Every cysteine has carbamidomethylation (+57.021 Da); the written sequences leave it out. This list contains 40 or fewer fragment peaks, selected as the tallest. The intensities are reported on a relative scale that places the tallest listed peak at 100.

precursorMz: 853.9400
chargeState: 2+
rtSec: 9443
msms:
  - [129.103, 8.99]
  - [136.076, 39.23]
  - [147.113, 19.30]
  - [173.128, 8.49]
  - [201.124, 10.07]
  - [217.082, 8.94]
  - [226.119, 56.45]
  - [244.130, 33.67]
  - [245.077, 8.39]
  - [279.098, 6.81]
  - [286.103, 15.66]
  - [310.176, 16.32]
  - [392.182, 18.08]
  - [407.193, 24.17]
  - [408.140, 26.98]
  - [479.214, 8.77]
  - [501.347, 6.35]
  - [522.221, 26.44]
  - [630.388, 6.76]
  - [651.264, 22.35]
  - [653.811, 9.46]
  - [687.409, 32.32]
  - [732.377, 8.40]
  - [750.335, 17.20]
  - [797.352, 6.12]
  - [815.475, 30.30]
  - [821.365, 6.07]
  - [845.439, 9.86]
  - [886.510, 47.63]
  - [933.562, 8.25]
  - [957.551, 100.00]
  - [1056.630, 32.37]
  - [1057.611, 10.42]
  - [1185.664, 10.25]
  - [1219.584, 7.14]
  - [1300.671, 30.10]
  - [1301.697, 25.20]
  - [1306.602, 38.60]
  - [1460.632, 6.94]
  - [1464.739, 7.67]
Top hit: (+43.01)-SLYDEVAAQGEVVRK
Match confidence: 99%
PTMs: carbamylation on the N-terminus; Calculated mass: 1705.8635 Da; Precursor mass error: +1.1 ppm; Bond coverage: 11 of 14; Taxon: Homo sapiens; Neutral mass: 1705.865 Da; Stretches of unproven order: S1-L2, V12-R14
Peak labels: y1 = 147.113 | y4 = 501.347 | y5 = 630.388 | y6 = 687.409 | y7 = 815.475 | y8 = 886.510 | y9 = 957.551 | y10 = 1056.630 | y11 = 1185.664 | y12 = 1300.671 | y13++ = 732.377 | b2 = 244.130 | b3 = 407.193 | b4 = 522.221 | b5 = 651.264 | b6 = 750.335 | b7 = 821.365 | y1-H2O = 129.103 | b2-H2O = 226.119 | parent-NH3++ = 845.439 | int(DE-CO) = 217.082 | int(DE) = 245.077 | int(YD) = 279.098 | int(LYD) = 392.182 | int(YDE) = 408.140 | Imm-Y = 136.076

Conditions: Source organism: Homo sapiens. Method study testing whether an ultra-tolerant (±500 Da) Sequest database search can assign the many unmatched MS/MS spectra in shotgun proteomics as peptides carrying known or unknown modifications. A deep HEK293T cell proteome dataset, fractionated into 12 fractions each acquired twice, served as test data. Sample conditions: strain: HEK293T; material: cells; method: Q Exactive, data-dependent MS/MS. Digestion protease: trypsin. Peptides were fragmented with HCD.